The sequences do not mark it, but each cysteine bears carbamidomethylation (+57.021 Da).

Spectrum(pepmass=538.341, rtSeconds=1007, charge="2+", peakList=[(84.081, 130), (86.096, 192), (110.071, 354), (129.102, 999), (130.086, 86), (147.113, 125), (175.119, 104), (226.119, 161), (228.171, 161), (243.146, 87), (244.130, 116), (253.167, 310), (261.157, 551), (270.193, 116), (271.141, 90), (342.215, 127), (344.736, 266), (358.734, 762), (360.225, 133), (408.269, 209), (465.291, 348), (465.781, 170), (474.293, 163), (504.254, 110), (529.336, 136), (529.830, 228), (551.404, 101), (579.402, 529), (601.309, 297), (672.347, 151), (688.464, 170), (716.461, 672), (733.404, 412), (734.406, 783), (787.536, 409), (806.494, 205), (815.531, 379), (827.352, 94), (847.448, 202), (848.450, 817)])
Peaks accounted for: imm K-NH3 84.081, imm L/I 86.096, imm H 110.071, y1-H2O 129.102, y1-NH3 130.086, y1 147.113, y2-H2O 243.146, y2-NH3 244.130, b2-NH3 253.167, y2 261.157, b2 270.193, y3-H2O 342.215, b6^2 358.734, y3 360.225, b7^2 408.269, b8^2 465.291, p-H2O^2 529.336, p-NH3^2 529.830, a5 551.404, b5 579.402, a6 688.464, b6 716.461, a7 787.536, y7 806.494, b7 815.531
Peptide matches: {"IRPVLHVNK": "confident"}
Backbone bonds with an ion: 5 of 8
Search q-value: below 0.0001
Protein match: Translation elongation factor 2 family protein, putative (TGME49_205470, S8F5K7)
Observed mass: 1074.667 Da
Residues whose order the peaks leave open: I1-R2, P3-L5

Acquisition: Origin (species): Toxoplasma gondii ME49. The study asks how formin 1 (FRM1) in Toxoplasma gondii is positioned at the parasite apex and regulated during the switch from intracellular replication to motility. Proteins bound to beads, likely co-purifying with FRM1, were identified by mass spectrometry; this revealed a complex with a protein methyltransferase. Sample conditions: strain: ME49; extract: in-gel tryptic digest. Peptides were produced with trypsin as the protease. Acquisition was done on Orbitrap Eclipse.